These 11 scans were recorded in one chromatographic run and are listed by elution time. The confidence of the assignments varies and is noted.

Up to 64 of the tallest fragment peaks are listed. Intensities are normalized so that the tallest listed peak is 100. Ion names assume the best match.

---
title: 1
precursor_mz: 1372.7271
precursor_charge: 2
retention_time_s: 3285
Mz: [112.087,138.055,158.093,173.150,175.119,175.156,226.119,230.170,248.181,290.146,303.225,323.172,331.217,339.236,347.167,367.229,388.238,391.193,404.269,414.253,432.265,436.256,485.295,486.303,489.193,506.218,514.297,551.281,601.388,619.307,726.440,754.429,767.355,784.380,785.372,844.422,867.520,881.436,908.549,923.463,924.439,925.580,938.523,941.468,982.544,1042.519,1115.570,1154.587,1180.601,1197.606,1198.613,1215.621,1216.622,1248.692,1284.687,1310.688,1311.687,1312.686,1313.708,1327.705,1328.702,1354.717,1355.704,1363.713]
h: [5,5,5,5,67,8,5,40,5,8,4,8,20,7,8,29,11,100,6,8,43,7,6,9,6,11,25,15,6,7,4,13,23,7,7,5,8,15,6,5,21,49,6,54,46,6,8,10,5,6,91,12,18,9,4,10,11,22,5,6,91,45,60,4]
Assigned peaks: y7 = 925.580; whole tag = 230.170; b1 = 367.229; b2 = 514.297; a2 = 486.303; y10 = 1248.692; y21^2+ = 1115.570; a1 = 339.236; y4 = 601.388; y7-NH3 = 908.549; y22-NH3^2+ = 1180.601; R-NH3 immonium = 112.087; y11 = 1363.713
Candidate sequences: {"[+229.1629]-HFPPAAATDTAADAHDPARPGAK[+229.1629] picked at isotope +1": "moderate"}
Observed mass: 2743.440 Da (M+1 peak)

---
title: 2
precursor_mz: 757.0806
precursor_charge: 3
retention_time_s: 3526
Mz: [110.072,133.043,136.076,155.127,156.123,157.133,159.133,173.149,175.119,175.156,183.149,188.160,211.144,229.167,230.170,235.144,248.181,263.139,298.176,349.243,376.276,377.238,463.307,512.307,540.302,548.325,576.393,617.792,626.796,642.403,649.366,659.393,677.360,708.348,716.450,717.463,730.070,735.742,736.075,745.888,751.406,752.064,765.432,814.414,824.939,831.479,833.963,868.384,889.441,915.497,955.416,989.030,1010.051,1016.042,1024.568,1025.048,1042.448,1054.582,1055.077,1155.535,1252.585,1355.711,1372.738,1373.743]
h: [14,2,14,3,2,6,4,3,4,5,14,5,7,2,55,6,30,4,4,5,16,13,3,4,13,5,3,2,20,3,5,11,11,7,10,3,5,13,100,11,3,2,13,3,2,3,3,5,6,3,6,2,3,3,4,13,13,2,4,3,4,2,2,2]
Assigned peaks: whole tag = 230.170; y9^2+ = 626.796; y1 = 376.276; Y immonium = 136.076; y7 = 1042.448; y4 = 708.348; y6 = 955.416; y3 = 548.325; y5 = 868.384; y9 = 1252.585; prec-NH3^3+ = 751.406; y8 = 1155.535; C(cam) immonium = 133.043; y9-H2O^2+ = 617.792
Candidate sequences: {"[+229.1629]-APK[+229.1629]VYPLSSC[+57.0215]C[+57.0215]GDK[+229.1629]": "very strong"}
Molecular formula: C91[13C]12H168N21[15N]3O28S2
Protein's organism: Bos taurus
Observed mass: 2268.220 Da

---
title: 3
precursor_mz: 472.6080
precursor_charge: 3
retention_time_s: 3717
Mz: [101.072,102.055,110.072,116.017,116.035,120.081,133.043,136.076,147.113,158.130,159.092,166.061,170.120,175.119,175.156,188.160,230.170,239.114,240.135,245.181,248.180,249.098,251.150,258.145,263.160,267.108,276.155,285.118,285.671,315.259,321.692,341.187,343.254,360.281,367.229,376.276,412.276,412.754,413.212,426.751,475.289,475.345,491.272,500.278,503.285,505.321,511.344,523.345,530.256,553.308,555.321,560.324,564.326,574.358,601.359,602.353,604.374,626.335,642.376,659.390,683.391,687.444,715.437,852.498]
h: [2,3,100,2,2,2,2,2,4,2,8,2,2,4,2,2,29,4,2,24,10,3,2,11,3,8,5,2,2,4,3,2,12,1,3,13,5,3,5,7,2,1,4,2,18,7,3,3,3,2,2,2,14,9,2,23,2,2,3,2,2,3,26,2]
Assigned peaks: -
Candidate sequences: no confident match
Observed mass: 1414.802 Da

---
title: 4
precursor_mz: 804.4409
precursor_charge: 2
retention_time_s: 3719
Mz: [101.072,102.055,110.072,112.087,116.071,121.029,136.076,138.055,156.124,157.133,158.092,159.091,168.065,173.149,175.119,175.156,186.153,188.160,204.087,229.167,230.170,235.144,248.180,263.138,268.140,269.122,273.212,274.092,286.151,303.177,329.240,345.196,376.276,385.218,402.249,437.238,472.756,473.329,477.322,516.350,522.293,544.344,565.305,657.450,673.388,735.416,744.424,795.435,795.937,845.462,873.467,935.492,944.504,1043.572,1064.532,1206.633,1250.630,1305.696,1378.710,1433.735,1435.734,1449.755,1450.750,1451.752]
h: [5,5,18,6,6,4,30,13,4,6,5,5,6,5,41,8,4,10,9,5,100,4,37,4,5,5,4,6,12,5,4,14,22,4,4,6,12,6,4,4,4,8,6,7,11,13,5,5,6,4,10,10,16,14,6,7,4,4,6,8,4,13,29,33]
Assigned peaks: whole tag = 230.170; y1 = 175.119; Y immonium = 136.076; b6 = 944.504; b7 = 1043.572; y6 = 735.416; y2-NH3 = 286.151; b6^2+ = 472.756; b3 = 673.388; b5 = 873.467; y8 = 935.492; b2 = 544.344; b8 = 1206.633; R-NH3 immonium = 112.087; y4 = 565.305; y9 = 1064.532; prec-NH3^2+ = 795.937; b5^2+ = 437.238; b4 = 744.424; y1-NH3 = 158.092; W immonium = 159.091; E immonium = 102.055; prec-H2O^2+ = 795.435; Q immonium = 101.072; y2 = 303.177; y10 = 1250.630; a2 = 516.350; b7^2+ = 522.293; y3 = 402.249; b9 = 1305.696; y3-NH3 = 385.218
Candidate sequences: {"[+229.1629]-KWEAEAVYVQR": "moderate", "K[+229.1629]WEAEAVYVQR": "very weak"}
Protein's organism: Bos taurus
Observed mass: 1606.867 Da

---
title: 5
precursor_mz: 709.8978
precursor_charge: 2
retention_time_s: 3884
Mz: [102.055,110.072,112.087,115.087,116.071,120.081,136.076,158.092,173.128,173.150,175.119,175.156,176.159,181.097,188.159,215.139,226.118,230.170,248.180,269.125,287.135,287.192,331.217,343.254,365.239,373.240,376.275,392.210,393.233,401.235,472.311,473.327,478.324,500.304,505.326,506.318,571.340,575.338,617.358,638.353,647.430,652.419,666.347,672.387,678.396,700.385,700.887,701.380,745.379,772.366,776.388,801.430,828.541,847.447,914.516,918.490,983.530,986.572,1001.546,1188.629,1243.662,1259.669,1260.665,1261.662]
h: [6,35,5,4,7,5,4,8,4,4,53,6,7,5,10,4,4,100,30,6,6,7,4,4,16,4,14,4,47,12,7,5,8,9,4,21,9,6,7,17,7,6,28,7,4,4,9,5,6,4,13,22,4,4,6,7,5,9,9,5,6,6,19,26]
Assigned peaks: whole tag = 230.170; y1 = 175.119; b6 = 801.430; b2 = 401.235; b4 = 571.340; b3 = 500.304; b8 = 1001.546; prec-NH3^2+ = 700.887; y1-NH3 = 158.092; a3 = 472.311; b5 = 672.387; y5 = 617.358; y8 = 918.490; b1 = 287.192; E immonium = 102.055; b10 = 1243.662; b7 = 914.516; y2-NH3 = 287.135; R-NH3 immonium = 112.087; b8-H2O = 983.530; prec-H2O^2+ = 700.385; y7 = 847.447; a2 = 373.240
Candidate sequences: {"[+229.1629]-GNVATEISIER picked at isotope +1": "very strong"}
Molecular formula: C57[13C]4H105N16[15N]O21
Protein's organism: Bos taurus
Observed mass: 1417.781 Da (M+1 peak)

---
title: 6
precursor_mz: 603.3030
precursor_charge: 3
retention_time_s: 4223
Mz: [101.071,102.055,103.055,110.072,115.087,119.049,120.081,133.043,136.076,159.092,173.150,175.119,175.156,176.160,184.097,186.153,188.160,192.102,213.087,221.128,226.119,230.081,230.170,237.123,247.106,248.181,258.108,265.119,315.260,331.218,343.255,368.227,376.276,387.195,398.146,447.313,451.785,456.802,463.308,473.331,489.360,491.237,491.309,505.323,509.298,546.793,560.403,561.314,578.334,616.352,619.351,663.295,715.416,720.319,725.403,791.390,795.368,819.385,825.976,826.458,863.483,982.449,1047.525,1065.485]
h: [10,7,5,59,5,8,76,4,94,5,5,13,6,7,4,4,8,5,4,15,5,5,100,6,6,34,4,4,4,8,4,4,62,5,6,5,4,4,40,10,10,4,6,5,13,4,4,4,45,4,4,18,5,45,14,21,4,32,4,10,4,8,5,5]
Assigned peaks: whole tag = 230.170; Y immonium = 136.076; F immonium = 120.081; y1 = 376.276; b5 = 720.319; y3 = 578.334; y2 = 463.308; b6 = 819.385; a6 = 791.390; b4 = 663.295; y4 = 725.403; y5 = 826.458; b7 = 982.449; b1 = 331.218; int. YT-CO = 237.123; int. YT-H2O = 247.106; b8-H2O = 1065.485; C(cam) immonium = 133.043; int. YT = 265.119
Candidate sequences: {"[+229.1629]-TC[+57.0215]GDGVYTFN[+0.9840]SK[+229.1629]": "very strong"}
Molecular formula: C73[13C]8H124N16[15N]2O26S
Protein's organism: Bos taurus
Observed mass: 1806.887 Da

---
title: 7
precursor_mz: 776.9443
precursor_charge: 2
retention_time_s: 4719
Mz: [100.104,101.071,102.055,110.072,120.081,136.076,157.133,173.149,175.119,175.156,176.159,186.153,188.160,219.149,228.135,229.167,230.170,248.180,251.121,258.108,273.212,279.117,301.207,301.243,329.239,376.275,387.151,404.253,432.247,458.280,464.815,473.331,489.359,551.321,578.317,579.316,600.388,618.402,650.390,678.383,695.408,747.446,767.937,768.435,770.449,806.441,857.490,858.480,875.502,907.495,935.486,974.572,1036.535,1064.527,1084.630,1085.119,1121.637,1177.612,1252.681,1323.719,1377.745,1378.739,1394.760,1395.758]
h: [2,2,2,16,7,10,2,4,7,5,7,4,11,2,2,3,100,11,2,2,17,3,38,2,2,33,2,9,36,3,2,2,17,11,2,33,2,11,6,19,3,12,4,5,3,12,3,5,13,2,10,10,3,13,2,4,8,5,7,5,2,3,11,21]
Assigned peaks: whole tag = 230.170; b1 = 301.207; b2 = 432.247; y1 = 376.275; b3 = 579.316; b4 = 678.383; a1 = 273.212; y2 = 489.359; b7 = 1064.527; y5 = 875.502; b5 = 806.441; y4 = 747.446; a3 = 551.321; y3 = 618.402; b6 = 935.486; y6 = 974.572; a2 = 404.253; y7 = 1121.637; y8 = 1252.681; F immonium = 120.081; a4 = 650.390; b8 = 1177.612; y5-NH3 = 858.480; prec-NH3^2+ = 768.435; prec-H2O^2+ = 767.937; y5-H2O = 857.490; a7 = 1036.535; int. MF = 279.117; a6 = 907.495; Q immonium = 101.071; int. VQ = 228.135; y3-H2O = 600.388; int. MF-CO = 251.121; int. QE = 258.108; int. QEE = 387.151; E immonium = 102.055
Candidate sequences: {"[+229.1629]-AMFVQEELK[+229.1629]": "very strong"}
Molecular formula: C65[13C]8H119N13[15N]2O19S
Observed mass: 1551.874 Da

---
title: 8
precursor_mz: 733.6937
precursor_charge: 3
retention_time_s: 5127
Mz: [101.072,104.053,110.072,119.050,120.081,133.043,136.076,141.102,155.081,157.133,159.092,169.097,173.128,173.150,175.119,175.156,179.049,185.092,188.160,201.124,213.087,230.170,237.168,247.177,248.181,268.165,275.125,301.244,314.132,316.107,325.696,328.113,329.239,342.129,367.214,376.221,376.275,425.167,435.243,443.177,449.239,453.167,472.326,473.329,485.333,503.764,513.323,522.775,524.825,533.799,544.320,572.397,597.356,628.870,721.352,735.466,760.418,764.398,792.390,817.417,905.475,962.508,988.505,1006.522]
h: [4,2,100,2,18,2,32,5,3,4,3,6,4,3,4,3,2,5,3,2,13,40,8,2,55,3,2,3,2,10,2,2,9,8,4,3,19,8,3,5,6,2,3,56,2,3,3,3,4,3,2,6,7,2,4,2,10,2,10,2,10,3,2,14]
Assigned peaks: H immonium = 110.072; whole tag = 230.170; Y immonium = 136.076; F immonium = 120.081; y2 = 316.107; b5 = 760.418; b1 = 329.239; b4 = 597.356; b6^2+ = 449.239; b7^2+ = 522.775; a1 = 301.244; b12^2+ = 817.417; y3 = 453.167; y1 = 179.049; C(cam) immonium = 133.043
Candidate sequences: {"[+229.1629]-VPGNYHFLFDVDLHHC[+57.0215]": "weak"}
Observed mass: 2198.059 Da

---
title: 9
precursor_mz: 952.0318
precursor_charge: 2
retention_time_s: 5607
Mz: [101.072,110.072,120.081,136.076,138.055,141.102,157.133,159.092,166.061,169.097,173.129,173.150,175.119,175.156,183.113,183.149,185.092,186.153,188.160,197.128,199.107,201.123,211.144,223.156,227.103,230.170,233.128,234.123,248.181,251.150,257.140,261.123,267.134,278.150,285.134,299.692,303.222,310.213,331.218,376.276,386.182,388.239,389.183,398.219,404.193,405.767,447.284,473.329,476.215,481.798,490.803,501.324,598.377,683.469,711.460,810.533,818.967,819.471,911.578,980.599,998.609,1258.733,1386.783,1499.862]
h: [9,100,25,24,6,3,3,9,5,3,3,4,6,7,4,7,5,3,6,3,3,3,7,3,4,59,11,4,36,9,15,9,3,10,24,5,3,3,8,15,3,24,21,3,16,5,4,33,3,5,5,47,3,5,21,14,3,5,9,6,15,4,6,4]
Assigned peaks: H immonium = 110.072; whole tag = 230.170; b3 = 501.324; a3 = 473.329; F immonium = 120.081; b2 = 388.239; int. HF = 285.134; Y immonium = 136.076; b5 = 711.460; int. PYQ = 389.183; y3 = 404.193; int. HF-CO = 257.140; b8 = 998.609; b6 = 810.533; int. PY-CO = 233.128; b7 = 911.578; int. IH = 251.150; int. PY = 261.123; Q immonium = 101.072; b1 = 331.218; int. IP = 211.144; int. IP-CO = 183.149; b8-H2O = 980.599; b11 = 1386.783; b13^2+ isotope = 819.471; int. SP = 185.092; a5 = 683.469; b12 = 1499.862; b10 = 1258.733; int. VT-H2O = 183.113; y2 = 267.134; int. SPYQ = 476.215; b13^2+ = 818.967; int. IHF = 398.219; int. PIV = 310.213; int. IH-CO = 223.156; b4 = 598.377; y3-H2O = 386.182; int. VT-CO = 173.129; int. VT = 201.123; a1 = 303.222
Candidate sequences: {"[+229.1629]-TGIPIVTSPYQIHFT": "very strong"}
Molecular formula: C87[13C]4H140N19[15N]O24
Protein's organism: Bos taurus
Observed mass: 1902.049 Da

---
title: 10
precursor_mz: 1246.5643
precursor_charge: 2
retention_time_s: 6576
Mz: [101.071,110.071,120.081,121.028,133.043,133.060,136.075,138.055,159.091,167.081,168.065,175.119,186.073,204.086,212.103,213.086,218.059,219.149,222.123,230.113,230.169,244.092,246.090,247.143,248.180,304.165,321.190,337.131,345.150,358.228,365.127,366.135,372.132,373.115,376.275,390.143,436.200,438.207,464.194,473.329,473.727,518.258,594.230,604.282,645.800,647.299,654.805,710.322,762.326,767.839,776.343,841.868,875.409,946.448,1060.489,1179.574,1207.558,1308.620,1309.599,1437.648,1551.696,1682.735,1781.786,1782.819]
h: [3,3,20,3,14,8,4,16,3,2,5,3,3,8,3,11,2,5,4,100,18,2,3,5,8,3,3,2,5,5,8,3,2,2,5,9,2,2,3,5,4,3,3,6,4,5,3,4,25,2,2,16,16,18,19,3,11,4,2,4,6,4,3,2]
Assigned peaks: y2 = 230.113; b4 = 762.326; F immonium = 120.081; b7 = 1060.489; whole tag = 230.169; b6 = 946.448; b5 = 875.409; C(cam) immonium = 133.043; b8 = 1207.558; y2-NH3 = 213.086; y3 = 390.143; int. FGC[+57.0215] = 365.127; y1 = 133.060; b11 = 1551.696; b1 = 358.228; b3 = 647.299; int. VF = 247.143; int. VF-CO = 219.149; b10 = 1437.648; int. VFGC[+57.0215] = 464.194; b2 = 518.258; y5 = 594.230; y2-H2O = 212.103; int. VFG = 304.165; Q immonium = 101.071; int. GC[+57.0215] = 218.059; int. EN = 244.092; y3-NH3 = 373.115; y3-H2O = 372.132
Candidate sequences: {"[+229.1629]-QC[+57.0215]EDLANFTENM[+15.9949]VVFGC[+57.0215]PN picked at isotope +2": "strong"}
Molecular formula: C102[13C]4H161N26[15N]O36S3
Protein's organism: Bos taurus
Observed mass: 2491.114 Da (M+2 peak)

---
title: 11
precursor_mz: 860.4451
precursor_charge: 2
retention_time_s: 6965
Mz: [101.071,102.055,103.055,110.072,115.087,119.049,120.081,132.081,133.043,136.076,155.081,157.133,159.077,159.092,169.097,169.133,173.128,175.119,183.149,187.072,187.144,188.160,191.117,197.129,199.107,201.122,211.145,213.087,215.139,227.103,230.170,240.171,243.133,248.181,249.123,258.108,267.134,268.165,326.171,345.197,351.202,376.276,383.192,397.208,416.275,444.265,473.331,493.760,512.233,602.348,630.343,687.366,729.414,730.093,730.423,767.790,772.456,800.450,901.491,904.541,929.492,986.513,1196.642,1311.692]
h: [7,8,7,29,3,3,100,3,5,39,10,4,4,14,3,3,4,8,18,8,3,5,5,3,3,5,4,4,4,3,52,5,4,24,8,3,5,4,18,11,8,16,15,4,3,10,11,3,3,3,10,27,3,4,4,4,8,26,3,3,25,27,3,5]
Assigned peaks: F immonium = 120.081; whole tag = 230.170; b4 = 687.366; b7 = 986.513; b5 = 800.450; b6 = 929.492; int. PI-CO = 183.149; int. PID = 326.171; int. GPID = 383.192; W immonium = 159.092; b1 = 345.197; b2 = 444.265; int. GP = 155.081; b3 = 630.343; y1-H2O = 102.055; int. EG = 187.072; a5 = 772.456; y2-H2O = 249.123; y2 = 267.134; int. GPI = 268.165; int. PI = 211.145; int. IE-CO = 215.139; int. EG-CO = 159.077; int. IEGP = 397.208; int. IE = 243.133; b9 = 1196.642; a3 = 602.348; int. DAA = 258.108; a2 = 416.275
Candidate sequences: {"[+229.1629]-DVWGIEGPIDAAFT": "very strong"}
Molecular formula: C77[13C]4H119N16[15N]O24
Protein's organism: Bos taurus
Observed mass: 1718.876 Da

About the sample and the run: Species sampled: Bos taurus. Naturally occurring bovine mastitis was studied by quantifying milk and serum proteome changes in healthy cows, cows with subclinical mastitis and cows with clinical mastitis. Samples from individual cows were TMT sixplex labelled together with a pooled internal standard and analysed by shotgun LC-MS/MS; these runs are the serum sets. BCA protein assay; 35 µg protein reduced (DTT), alkylated (IAA), acetone-precipitated, trypsin-digested; TMT sixplex labelling with pooled internal standard; DDA LC-MS/MS on Q Exactive. Sample details: material: serum. The peptides come from proteins digested with trypsin. Run on Q Exactive.